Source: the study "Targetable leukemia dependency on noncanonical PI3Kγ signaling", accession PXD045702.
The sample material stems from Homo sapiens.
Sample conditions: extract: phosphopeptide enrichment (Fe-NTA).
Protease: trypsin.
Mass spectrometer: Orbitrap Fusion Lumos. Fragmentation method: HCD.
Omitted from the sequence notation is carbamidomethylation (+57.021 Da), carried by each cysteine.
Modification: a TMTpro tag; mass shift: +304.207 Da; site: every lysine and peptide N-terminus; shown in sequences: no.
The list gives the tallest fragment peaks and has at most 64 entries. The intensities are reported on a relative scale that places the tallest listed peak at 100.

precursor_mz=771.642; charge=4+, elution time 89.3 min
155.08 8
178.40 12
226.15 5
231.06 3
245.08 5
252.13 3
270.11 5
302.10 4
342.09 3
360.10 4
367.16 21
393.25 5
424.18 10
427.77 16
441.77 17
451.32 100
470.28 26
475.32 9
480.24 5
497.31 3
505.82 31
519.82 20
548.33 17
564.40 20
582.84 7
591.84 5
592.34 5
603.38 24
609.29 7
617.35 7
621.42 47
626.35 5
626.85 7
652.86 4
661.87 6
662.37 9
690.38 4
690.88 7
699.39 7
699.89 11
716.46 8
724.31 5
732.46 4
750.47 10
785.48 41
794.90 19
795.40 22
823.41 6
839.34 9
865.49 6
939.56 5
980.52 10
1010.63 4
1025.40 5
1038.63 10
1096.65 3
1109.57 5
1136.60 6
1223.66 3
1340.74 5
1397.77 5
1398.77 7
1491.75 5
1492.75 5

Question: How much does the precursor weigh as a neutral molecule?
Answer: In daltons, 3082.539, from (m/z − 1.00728) × 4.

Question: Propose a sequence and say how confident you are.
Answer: GIQLS(ph)PGVGSSAGPPGDLEDDEGLK
How sure: 99%

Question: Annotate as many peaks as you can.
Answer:
451.32,y1+
621.42,y3+
785.48,b5-H3PO4+
603.38,b3+
795.40,y12++ M+1
367.16,int PPGD
564.40,y2+
794.90,y12++
980.52,b6+
1038.63,b8-H3PO4+
750.47,y4+
475.32,b2+
716.46,b4+
155.08,int PG
1398.77,b13-H3PO4+ M+1
609.29,int PPGDLE
823.41,y13++
865.49,y5+
1136.60,b8+
245.08,int ED
1397.77,b13-H3PO4+
1109.57,y7+
480.24,int PPGDL
939.56,b7-H3PO4+
1340.74,b12-H3PO4+
270.11,int PGD
1492.75,y11+ M+1
1491.75,y11+
732.46,y4-H2O+
302.10,int DEG
360.10,int EDD
342.09,int EDD-H2O
231.06,int DD
252.13,int GPP